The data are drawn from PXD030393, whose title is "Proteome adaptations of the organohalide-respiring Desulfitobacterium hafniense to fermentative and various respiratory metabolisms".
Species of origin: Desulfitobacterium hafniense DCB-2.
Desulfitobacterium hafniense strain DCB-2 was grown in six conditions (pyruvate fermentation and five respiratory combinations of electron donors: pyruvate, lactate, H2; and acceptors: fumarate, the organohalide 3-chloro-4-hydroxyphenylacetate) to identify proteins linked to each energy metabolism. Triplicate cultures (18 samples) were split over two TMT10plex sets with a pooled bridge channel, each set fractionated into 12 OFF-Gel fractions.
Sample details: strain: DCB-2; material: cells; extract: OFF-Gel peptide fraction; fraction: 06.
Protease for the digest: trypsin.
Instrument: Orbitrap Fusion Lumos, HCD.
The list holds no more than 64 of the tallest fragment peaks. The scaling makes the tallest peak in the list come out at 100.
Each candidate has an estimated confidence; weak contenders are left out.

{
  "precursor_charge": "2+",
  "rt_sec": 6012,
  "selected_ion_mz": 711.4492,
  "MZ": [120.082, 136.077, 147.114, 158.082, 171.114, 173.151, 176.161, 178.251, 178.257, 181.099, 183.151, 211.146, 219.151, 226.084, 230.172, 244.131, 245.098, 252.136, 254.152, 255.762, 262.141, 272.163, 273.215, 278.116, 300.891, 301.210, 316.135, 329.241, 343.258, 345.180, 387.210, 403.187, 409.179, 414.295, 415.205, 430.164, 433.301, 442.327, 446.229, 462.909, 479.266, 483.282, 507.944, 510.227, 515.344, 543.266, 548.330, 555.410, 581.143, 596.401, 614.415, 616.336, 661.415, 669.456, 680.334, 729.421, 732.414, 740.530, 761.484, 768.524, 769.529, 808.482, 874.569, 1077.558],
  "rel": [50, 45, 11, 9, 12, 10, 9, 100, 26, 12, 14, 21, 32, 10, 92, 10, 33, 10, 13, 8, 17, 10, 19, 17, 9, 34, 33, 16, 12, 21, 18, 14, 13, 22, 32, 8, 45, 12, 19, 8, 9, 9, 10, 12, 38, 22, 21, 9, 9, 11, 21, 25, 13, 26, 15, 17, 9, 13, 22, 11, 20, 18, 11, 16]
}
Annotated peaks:
120.082,F immonium
230.172,whole tag
273.215,a1
301.210,b1
414.295,b2
433.301,y2
515.344,b3
548.330,y3
596.401,b4-H2O
614.415,b4
661.415,y4
761.484,b5
808.482,y5
874.569,b6
Candidate: [+229.1629]-ALTVFIN[+0.9840]GK[+229.1629] 99%
Modifications: a TMT 6/10/11-plex tag on the N-terminus, deamidation on N7 and a TMT 6/10/11-plex tag on K9
Molecular formula: C61[13C]8H114N12[15N]2O17
Precursor mass error: +10.1 ppm
Cleavages seen: 7 of 8
Protein: Sulfur carrier protein FdhD (fdhD, B8FZL9)
Position in protein: 33-41
Neutral mass: 1420.884 Da